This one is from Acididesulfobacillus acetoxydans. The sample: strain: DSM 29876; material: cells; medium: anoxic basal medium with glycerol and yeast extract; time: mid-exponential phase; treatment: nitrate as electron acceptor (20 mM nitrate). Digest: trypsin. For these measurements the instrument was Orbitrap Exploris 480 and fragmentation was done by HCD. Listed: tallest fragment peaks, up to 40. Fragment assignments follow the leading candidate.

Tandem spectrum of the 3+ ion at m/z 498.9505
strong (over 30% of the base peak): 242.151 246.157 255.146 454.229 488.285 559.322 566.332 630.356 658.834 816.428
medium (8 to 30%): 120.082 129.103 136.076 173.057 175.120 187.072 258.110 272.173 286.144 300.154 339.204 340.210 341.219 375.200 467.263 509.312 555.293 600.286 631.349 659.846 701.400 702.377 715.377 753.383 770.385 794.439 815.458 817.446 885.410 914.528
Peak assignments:
y1 +R: 175.120
y2 +A: 246.157
y3 +E: 375.200
y4 +L: 488.285
y5 +A: 559.322
y6 +A: 630.356
y7 +A: 701.400
y8 +D: 816.428
b2 +IQ: 242.151
b3 +V: 341.219
b5 +PA: 509.312
b6 +G: 566.332
b8 +ID: 794.439
internal DA: 187.072
internal DAA: 258.110
internal GID: 286.144
internal IDA: 300.154
internal PAGI: 339.204
internal PAGID: 454.229
Proposed peptide: IQVPAGIDAAALEAR
Probability: 0.99
Elemental formula: C65H111N19O21
Calculated mass: 1493.8202 Da
Matched intensity: 54%
Bond coverage: 12 of 14
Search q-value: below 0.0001
Source protein: Leucine--tRNA ligase (leuS, A0A8S0VVF4)
Residues: 810-824
Species: Acididesulfobacillus acetoxydans
Neutral mass: 1493.830 Da
Residues the ladder does not order: I1-Q2, P4-A5